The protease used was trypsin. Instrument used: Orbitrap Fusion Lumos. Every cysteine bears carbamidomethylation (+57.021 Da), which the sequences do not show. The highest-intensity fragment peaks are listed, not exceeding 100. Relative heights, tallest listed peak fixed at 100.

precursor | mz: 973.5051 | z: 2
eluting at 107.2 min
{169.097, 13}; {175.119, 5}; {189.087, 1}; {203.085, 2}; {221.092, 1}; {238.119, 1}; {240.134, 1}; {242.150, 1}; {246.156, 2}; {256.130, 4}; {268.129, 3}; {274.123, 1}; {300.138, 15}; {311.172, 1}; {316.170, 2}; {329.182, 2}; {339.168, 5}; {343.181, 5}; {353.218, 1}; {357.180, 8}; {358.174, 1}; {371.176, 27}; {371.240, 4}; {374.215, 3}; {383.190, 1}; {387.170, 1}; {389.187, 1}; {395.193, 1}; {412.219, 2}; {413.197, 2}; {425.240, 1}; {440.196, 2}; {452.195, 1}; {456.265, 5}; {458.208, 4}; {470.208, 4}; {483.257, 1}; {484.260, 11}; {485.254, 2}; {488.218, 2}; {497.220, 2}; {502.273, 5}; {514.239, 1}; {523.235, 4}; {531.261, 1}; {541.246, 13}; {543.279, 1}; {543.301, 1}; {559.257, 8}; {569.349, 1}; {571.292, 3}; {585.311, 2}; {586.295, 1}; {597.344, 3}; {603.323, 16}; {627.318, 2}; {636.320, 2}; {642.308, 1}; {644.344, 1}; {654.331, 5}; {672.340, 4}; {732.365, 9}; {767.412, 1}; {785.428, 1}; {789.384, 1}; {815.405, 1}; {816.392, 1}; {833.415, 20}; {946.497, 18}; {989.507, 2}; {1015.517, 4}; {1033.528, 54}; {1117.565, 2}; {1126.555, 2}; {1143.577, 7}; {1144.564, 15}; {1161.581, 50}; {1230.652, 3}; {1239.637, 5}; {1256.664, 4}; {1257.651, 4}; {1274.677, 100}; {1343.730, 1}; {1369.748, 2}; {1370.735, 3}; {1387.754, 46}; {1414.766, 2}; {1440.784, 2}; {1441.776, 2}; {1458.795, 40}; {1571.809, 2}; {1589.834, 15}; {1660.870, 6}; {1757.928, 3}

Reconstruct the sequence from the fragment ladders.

The precursor at m/z 973.5051 with charge 2+ has a neutral mass of 1944.996 Da.

y series, reading in from the C-terminus, initial value water plus a proton (19.018):
y1 175.119: +156.101 = R
y2 246.156: +71.037 = A
y3 374.215: +128.059 = Q
y4 502.273: +128.058 = Q
y5 603.323: +101.050 = T
y6 732.365: +129.042 = E
y7 833.415: +101.050 = T
y8 946.497: +113.082 = L/I
y9 1033.528: +87.031 = S
y10 1161.581: +128.053 = Q
y11 1274.677: +113.096 = L/I
y12 1387.754: +113.077 = L/I
y13 1458.795: +71.041 = A
y14 1589.834: +131.039 = M
y15 1660.870: +71.036 = A
y16 1757.928: +97.058 = P
From the last y ion up to MH+: 188.07 = maybe G + M, or S + T; order not shown

Start at 1.007 (a proton) and follow the b series from the N-terminus:
b2 189.087: +188.080 = maybe G + M, or S + T; order not shown
b4 357.180: +168.093 = maybe A + P; order not shown
b5 488.218: +131.038 = M
b6 559.257: +71.039 = A
b7 672.340: +113.083 = L/I
b8 785.428: +113.088 = L/I

Sequence with mass gaps: <gap 188.080>PAMALLQSLTETQQAR. Leu and Ile weigh the same, so both are written L.

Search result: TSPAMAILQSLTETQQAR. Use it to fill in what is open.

TS weighs 188.080, for the gap of 188.080.
Peptide mass: 1944.994 Da (calculated).

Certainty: 99%
Marked peaks: 1274.68 y11, 1033.53 y9, 1161.58 y10, 1387.75 y12, 1458.80 y13, 371.18 internal PAMA, 833.42 y7, 946.50 y8, 603.32 y5, 1589.83 y14, 1144.56 y10-NH3, 300.14 internal PAM, 169.10 internal PA, 541.25 b6-H2O, 484.26 y4-H2O, 732.37 y6, 559.26 b6, 357.18 b4, 1143.58 y10-H2O, 1660.87 y15, 502.27 y4, 175.12 y1, 339.17 b4-H2O, 654.33 b7-H2O, 1256.66 y11-H2O, 470.21 b5-H2O, 672.34 b7, 1257.65 y11-NH3, 1015.52 y9-H2O, 256.13 internal SPA, 1757.93 y16, 597.34 internal PAMAIL, 268.13 b3-H2O, 374.22 y3, 1370.74 y12-NH3, 488.22 b5, 1441.78 y13-NH3, 316.17 internal MAI, 203.09 internal AM, 246.16 y2, 1369.75 y12-H2O, 329.18 a4, 1440.78 y13-H2O, 585.31 y5-H2O, 767.41 b8-H2O, 242.15 internal LQ, 274.12 internal AMA, 387.17 internal SPAM, 586.30 y5-NH3, 785.43 b8, 238.12 internal SPA-H2O, 815.41 y7-H2O, 531.26 a6, 644.34 a7, 816.39 y7-NH3, 189.09 b2, 358.17 internal TQQ